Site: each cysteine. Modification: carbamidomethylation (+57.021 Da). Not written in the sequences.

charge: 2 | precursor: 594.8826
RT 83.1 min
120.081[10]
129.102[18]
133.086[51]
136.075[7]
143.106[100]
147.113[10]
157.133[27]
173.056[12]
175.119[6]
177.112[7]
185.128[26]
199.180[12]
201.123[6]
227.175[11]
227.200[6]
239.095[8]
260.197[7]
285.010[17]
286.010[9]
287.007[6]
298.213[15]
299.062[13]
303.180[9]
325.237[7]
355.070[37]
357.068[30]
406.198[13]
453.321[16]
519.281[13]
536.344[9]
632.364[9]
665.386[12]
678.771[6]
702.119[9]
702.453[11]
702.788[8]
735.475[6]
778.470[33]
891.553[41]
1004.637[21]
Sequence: ALILLEYLIK, 0.99
Monoisotopic mass: 1187.7529 Da | Mass error: -1.9 ppm | Explained intensity: 37%
Assignments: y7 = 891.553, y6 = 778.470, a2 = 157.133, b2 = 185.128, y8 = 1004.637, y1-18 = 129.102, b3 = 298.213, internal LLEY = 519.281, internal LEY = 406.198, y5 = 665.386, y1 = 147.113, y4 = 536.344, y2 = 260.197, imm Y = 136.075

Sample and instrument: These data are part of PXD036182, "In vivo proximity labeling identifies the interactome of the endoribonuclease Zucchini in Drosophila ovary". Species: Drosophila melanogaster. Conditions of this sample: material: ovary; genotype: transgenic Zucchini-TurboID; treatment: bait: Zucchini-TurboID; extract: streptavidin-enriched biotinylated peptides. The peptides result from digestion with trypsin. How were the spectra acquired? On Orbitrap Eclipse, using HCD.